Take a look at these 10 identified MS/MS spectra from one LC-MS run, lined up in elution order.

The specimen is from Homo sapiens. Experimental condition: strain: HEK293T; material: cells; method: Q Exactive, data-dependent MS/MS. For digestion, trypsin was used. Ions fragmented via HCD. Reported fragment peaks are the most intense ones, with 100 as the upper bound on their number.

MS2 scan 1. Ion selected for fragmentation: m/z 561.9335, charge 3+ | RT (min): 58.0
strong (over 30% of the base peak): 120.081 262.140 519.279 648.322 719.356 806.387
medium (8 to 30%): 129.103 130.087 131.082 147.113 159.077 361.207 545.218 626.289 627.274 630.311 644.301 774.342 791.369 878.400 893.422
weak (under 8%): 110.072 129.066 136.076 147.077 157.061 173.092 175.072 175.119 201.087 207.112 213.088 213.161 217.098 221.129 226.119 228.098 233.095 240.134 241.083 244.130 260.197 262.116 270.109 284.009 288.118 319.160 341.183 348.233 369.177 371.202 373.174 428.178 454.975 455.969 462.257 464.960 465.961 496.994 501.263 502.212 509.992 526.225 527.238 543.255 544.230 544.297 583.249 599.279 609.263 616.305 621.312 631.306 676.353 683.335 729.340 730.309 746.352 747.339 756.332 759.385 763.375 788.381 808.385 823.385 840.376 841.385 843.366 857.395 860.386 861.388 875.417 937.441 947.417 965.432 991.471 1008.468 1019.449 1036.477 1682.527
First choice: QERETFSSAEGTVDK - high, 99%
Mods: none; Molecular formula: C69H110N20O29; Precursor neutral mass: 1682.779 Da
Peak annotations: {"120.081": "imm F", "129.103": "y1-H2O", "130.087": "y1-NH3", "131.082": "int(SA-CO)", "147.077": "int(SS-CO)", "147.113": "y1", "157.061": "int(SS-H2O)", "159.077": "int(SA)", "173.092": "int(AE-CO)", "175.072": "int(SS)", "201.087": "int(AE)", "241.083": "b2-NH3", "244.130": "y2-H2O", "262.140": "y2", "270.109": "int(SAE-H2O)", "288.118": "int(SAE)", "361.207": "y3", "373.174": "int(GTVD)", "462.257": "y4", "501.263": "y5-H2O", "519.279": "y5", "526.225": "b4-NH3", "543.255": "b4", "616.305": "a5", "626.289": "b5-H2O", "627.274": "b5-NH3", "630.311": "y6-H2O", "644.301": "b5", "648.322": "y6", "719.356": "y7", "763.375": "a6", "774.342": "b6-NH3", "788.381": "y8-H2O", "791.369": "b6", "806.387": "y8", "860.386": "b7-H2O", "875.417": "y9-H2O", "878.400": "b7", "893.422": "y9", "937.441": "a8", "947.417": "b8-H2O", "965.432": "b8", "1019.449": "b9-NH3", "1036.477": "b9"}

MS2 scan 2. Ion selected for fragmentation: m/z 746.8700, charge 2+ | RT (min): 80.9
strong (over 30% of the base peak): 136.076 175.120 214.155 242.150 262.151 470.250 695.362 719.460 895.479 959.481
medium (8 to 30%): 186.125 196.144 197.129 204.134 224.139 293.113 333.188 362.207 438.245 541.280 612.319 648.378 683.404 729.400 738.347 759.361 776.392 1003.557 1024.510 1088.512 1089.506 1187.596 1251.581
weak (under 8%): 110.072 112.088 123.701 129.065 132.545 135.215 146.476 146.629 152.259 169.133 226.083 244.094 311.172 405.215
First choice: QLYESLM[Oxidation]AAHASR - fairly high, 90%
Mods: oxidation on M7; Molecular formula: C63H101N19O21S; Precursor neutral mass: 1491.725 Da
Peak annotations: {"110.072": "imm H", "112.088": "imm R-NH3", "136.076": "imm Y", "175.120": "y1", "214.155": "a2", "224.139": "b2-H2O", "242.150": "b2", "262.151": "y2", "293.113": "int(YE)", "333.188": "y3", "405.215": "b3", "470.250": "y4", "541.280": "y5", "612.319": "y6", "695.362": "y7-CH4SO", "738.347": "parent-NH3^2", "759.361": "y7", "895.479": "y9-CH4SO", "959.481": "y9", "1088.512": "y10", "1089.506": "y10+i", "1251.581": "y11"}

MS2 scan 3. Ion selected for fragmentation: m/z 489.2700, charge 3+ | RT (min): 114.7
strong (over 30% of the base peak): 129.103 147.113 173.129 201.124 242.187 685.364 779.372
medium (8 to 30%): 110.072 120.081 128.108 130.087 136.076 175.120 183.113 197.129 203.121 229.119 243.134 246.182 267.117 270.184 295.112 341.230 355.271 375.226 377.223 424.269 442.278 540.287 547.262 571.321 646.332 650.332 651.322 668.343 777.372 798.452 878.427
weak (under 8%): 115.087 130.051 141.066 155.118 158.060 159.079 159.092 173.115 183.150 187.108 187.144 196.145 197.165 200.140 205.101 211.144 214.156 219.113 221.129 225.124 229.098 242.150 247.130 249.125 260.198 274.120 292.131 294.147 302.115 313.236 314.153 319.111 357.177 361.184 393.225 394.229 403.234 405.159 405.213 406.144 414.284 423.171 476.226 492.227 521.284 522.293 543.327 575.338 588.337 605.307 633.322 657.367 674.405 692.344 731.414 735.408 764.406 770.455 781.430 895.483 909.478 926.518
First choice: RLATENLQYMVK - fairly high, 90%
Mods: none; Molecular formula: C64H108N18O19S; Precursor neutral mass: 1464.788 Da
Peak annotations: {"129.103": "y1-H2O", "130.087": "y1-NH3", "136.076": "imm Y", "147.113": "y1", "246.182": "y2", "313.236": "a3", "341.230": "b3", "357.177": "int(ENL)", "377.223": "y3", "405.213": "int(LQY)", "414.284": "a4", "423.171": "int(QYM)", "424.269": "b4-H2O", "442.278": "b4", "540.287": "y4", "543.327": "a5", "571.321": "b5", "651.322": "y5-NH3", "657.367": "a6", "668.343": "y5", "685.364": "b6", "764.406": "y6-NH3", "770.455": "a7", "781.430": "y6", "798.452": "b7", "909.478": "b8-NH3"}

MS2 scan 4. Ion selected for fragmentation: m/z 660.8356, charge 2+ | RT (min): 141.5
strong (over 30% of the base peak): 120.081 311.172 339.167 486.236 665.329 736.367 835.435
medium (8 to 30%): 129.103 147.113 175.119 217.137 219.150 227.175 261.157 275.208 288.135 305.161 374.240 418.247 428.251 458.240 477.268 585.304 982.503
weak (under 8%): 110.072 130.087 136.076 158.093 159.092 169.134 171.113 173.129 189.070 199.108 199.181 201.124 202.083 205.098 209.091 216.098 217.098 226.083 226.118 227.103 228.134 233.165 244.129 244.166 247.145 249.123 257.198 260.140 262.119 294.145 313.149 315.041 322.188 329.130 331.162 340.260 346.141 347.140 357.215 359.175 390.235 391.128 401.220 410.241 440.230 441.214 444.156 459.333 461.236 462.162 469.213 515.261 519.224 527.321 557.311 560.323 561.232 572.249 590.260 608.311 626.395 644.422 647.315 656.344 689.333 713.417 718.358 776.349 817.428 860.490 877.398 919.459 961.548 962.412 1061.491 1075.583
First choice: [Gln->pyro-Glu]-QNLFVAGMSDKK - high, 99%
Mods: cyclisation to pyroglutamate on the N-terminus; Molecular formula: C58H93N15O18S; Precursor neutral mass: 1319.657 Da
Peak annotations: {"120.081": "imm F", "129.103": "y1-H2O", "130.087": "y1-NH3", "147.113": "y1", "171.113": "int(VA)", "189.070": "int(GM)", "219.150": "int(FV-CO)", "226.083": "b2", "228.134": "int(NL)", "244.129": "int(DK)", "247.145": "int(FV)", "257.198": "y2-H2O", "275.208": "y2", "311.172": "a3", "313.149": "int(SDK-H2O)", "331.162": "int(SDK)", "339.167": "b3", "347.140": "int(AGMS)", "359.175": "int(VAGM)", "390.235": "y3", "391.128": "int(GMSD)", "458.240": "a4", "469.213": "b4-NH3", "477.268": "y4", "486.236": "b4", "557.311": "a5", "585.304": "b5", "608.311": "y5", "647.315": "y6-H2O", "656.344": "b6", "665.329": "y6", "718.358": "y7-H2O", "736.367": "y7", "817.428": "y8-H2O", "835.435": "y8", "982.503": "y9"}

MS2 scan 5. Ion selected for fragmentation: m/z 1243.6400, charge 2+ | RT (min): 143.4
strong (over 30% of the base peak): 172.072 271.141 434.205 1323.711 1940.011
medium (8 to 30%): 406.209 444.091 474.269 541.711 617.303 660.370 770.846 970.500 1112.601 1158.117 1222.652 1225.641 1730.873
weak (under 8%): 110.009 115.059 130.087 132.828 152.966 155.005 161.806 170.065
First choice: [Carbamyl]-QVYIPNYNKPNPNQISVNNVK - fairly high, 90%
Mods: carbamylation on the N-terminus; Molecular formula: C110H172N32O34; Precursor neutral mass: 2485.265 Da
Peak annotations: {"130.087": "y1-NH3", "172.072": "b1", "271.141": "b2", "406.209": "a3", "434.205": "b3", "474.269": "y4", "617.303": "int(PNYNK)", "660.370": "y6", "970.500": "y17^2", "1112.601": "y10", "1158.117": "y20^2", "1323.711": "y12", "1940.011": "y17"}

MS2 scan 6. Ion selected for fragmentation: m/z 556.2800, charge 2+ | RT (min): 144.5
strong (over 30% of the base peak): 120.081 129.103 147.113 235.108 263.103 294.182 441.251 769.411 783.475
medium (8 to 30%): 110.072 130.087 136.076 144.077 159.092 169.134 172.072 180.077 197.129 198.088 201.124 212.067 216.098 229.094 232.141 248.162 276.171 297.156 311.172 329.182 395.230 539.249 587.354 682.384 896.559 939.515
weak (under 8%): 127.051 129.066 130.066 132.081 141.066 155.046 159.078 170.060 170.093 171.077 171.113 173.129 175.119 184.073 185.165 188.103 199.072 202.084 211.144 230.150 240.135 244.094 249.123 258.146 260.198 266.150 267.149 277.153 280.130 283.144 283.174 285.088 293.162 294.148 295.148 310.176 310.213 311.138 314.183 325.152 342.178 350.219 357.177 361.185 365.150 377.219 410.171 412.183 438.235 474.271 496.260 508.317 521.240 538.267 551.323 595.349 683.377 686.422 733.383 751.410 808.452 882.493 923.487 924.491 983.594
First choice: [Carbamyl]-QGLSSSIFTK via the M+1 peak - fairly high, 90%
Mods: carbamylation on the N-terminus; Molecular formula: C48H79N13O17; Precursor neutral mass: 1110.545 Da (M+1 peak)
Peak annotations: {"120.081": "imm F", "129.103": "y1-H2O", "130.087": "y1-NH3", "144.077": "a1", "147.113": "y1", "172.072": "b1", "212.067": "b2-NH3", "229.094": "b2", "230.150": "y2-H2O", "240.135": "int(GLS-H2O)", "248.162": "y2", "258.146": "int(GLS)", "314.183": "a3", "325.152": "b3-NH3", "342.178": "b3", "377.219": "y3-H2O", "395.230": "y3", "412.183": "b4-NH3", "508.317": "y4", "595.349": "y5", "682.384": "y6", "769.411": "y7", "882.493": "y8", "939.515": "y9"}

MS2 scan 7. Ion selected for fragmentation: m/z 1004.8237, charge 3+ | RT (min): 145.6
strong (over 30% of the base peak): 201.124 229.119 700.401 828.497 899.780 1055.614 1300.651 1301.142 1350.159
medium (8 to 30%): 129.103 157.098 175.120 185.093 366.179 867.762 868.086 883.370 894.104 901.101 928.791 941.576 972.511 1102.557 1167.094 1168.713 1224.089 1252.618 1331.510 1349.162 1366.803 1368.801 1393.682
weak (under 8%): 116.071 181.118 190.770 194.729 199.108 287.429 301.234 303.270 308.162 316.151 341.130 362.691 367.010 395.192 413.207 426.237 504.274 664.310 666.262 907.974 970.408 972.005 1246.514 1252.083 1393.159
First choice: DISPPGNQTC[Carbamidomethyl]GASSNC[Carbamidomethyl]PTLNIKPVSLER - high, 99%
Mods: carbamidomethylation on C10 and carbamidomethylation on C16; Molecular formula: C124H206N38O45S2; Precursor neutral mass: 3011.449 Da
Peak annotations: {"157.098": "int(SP-CO)", "175.120": "y1", "185.093": "int(SP)", "199.108": "int(PT)", "201.124": "a2", "229.119": "b2", "316.151": "b3", "366.179": "int(PPGN)", "395.192": "b4-H2O", "413.207": "b4", "426.237": "int(PTLN)", "504.274": "y4", "700.401": "y6", "828.497": "y7", "899.780": "y25^3", "907.974": "y16^2", "928.791": "y26^3", "941.576": "y8", "972.005": "y18^2", "972.511": "y18^2+i", "1055.614": "y9", "1102.557": "y20^2", "1168.713": "y10", "1252.083": "y23^2", "1300.651": "y24^2", "1301.142": "y24^2+i", "1349.162": "y25^2", "1366.803": "y12"}

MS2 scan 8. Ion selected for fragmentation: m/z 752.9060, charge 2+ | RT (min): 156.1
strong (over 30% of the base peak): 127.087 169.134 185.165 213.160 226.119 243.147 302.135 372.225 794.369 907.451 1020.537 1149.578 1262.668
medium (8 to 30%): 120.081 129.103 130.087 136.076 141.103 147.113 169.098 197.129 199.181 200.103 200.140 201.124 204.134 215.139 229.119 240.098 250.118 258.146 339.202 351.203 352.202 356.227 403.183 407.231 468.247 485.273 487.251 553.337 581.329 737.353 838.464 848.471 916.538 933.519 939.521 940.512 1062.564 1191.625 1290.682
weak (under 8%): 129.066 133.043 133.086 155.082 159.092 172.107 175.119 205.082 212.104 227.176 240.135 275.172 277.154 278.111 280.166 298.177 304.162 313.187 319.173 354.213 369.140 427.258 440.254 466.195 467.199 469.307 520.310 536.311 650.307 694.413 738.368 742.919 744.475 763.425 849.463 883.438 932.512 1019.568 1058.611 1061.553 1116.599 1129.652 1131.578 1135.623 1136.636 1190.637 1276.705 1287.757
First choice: [Carbamyl]-AKIELLGSYDPQK - fairly high, 90%; AK[Carbamyl]IELLGSYDPQK - very low, 5%
Mods: carbamylation on the N-terminus; Molecular formula: C67H109N17O22; Precursor neutral mass: 1503.797 Da
Peak annotations, assuming the first: {"129.103": "y1-H2O", "130.087": "y1-NH3", "136.076": "imm Y", "147.113": "y1", "199.181": "int(LL-CO)", "226.119": "b2-NH3", "227.176": "int(LL)", "243.147": "b2", "258.146": "y2-NH3", "275.172": "y2", "339.202": "b3-NH3", "354.213": "y3-H2O", "356.227": "b3", "372.225": "y3", "468.247": "b4-NH3", "485.273": "b4", "487.251": "y4", "581.329": "b5-NH3", "650.307": "y5", "694.413": "b6-NH3", "737.353": "y6", "794.369": "y7", "838.464": "b8-NH3", "907.451": "y8", "1020.537": "y9", "1131.578": "y10-H2O", "1149.578": "y10", "1262.668": "y11"}

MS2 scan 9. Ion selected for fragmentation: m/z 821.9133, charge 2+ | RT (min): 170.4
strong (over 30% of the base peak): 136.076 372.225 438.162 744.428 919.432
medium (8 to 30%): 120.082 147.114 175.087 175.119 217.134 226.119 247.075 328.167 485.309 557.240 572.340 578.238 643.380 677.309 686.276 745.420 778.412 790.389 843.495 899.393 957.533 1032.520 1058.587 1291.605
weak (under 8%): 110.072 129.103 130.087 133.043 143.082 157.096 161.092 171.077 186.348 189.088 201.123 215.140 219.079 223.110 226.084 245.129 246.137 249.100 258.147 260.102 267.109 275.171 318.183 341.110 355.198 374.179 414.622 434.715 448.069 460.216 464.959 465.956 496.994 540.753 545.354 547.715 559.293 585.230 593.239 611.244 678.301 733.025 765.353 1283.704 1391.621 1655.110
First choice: [Gln->pyro-Glu]-QNDPFTNVTASLPQK - high, 99%
Mods: cyclisation to pyroglutamate on the N-terminus; Molecular formula: C72H111N19O25; Precursor neutral mass: 1641.812 Da
Peak annotations: {"120.082": "imm F", "129.103": "y1-H2O", "130.087": "y1-NH3", "147.114": "y1", "201.123": "int(VT)", "217.134": "int(PF-CO)", "226.084": "b2", "226.119": "int(PQ)", "245.129": "int(PF)", "258.147": "y2-NH3", "275.171": "y2", "341.110": "b3", "355.198": "y3-NH3", "372.225": "y3", "438.162": "b4", "485.309": "y4", "557.240": "a5", "572.340": "y5", "585.230": "b5", "643.380": "y6", "686.276": "b6", "744.428": "y7", "843.495": "y8", "899.393": "b8", "957.533": "y9", "1058.587": "y10"}

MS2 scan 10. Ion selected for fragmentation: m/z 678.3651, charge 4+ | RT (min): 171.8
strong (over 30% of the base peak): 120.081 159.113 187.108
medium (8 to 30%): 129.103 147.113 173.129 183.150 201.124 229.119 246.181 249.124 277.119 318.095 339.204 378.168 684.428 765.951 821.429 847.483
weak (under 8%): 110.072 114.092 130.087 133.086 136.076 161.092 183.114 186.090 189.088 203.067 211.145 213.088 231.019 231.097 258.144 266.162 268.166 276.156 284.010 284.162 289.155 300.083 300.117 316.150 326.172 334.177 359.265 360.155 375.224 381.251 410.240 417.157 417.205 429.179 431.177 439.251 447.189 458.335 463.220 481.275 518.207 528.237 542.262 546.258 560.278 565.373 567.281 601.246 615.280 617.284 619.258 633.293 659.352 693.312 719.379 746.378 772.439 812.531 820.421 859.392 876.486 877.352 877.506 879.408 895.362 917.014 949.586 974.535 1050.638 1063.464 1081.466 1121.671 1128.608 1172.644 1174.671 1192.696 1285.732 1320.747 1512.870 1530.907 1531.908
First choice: SVFETSLDSDVPLQAATHKPEVIVK - high, 99%
Mods: none; Molecular formula: C121H196N30O40; Precursor neutral mass: 2709.431 Da
Peak annotations: {"110.072": "imm H", "120.081": "imm F", "129.103": "y1-H2O", "130.087": "y1-NH3", "147.113": "y1", "159.113": "a2", "161.092": "int(TS-CO)", "173.129": "int(SL-CO)", "183.114": "int(SL-H2O)", "183.150": "int(PL-CO)", "187.108": "b2", "189.088": "int(TS)", "201.124": "int(SL)", "203.067": "int(DS)", "211.145": "int(PL)", "213.088": "int(ET-H2O)", "231.097": "int(ET)", "246.181": "y2", "249.124": "int(FE-CO)", "266.162": "int(HK)", "277.119": "int(FE)", "300.083": "int(DSD-H2O)", "316.150": "int(SLD)", "318.095": "int(DSD)", "326.172": "int(PEV)", "334.177": "b3", "339.204": "int(PLQ)", "359.265": "y3", "360.155": "int(FET-H2O)", "378.168": "int(FET)", "410.240": "int(PLQA)", "431.177": "int(LDSD)", "458.335": "y4", "463.220": "b4", "481.275": "int(PLQAA)", "546.258": "b5-H2O", "633.293": "b6-H2O", "684.428": "y6", "746.378": "b7-H2O", "765.951": "y14^2", "812.531": "y7", "879.408": "b8", "949.586": "y8", "1050.638": "y9", "1063.464": "b10-H2O", "1081.466": "b10", "1121.671": "y10", "1192.696": "y11", "1320.747": "y12", "1512.870": "y14-H2O", "1530.907": "y14", "1531.908": "y14+i"}
Likely interfering peptide: EVENLLHFVEK (2+), giving b2 229.119, y2 276.156, y3 375.224, y5 659.352, y6 772.439, y9 1128.608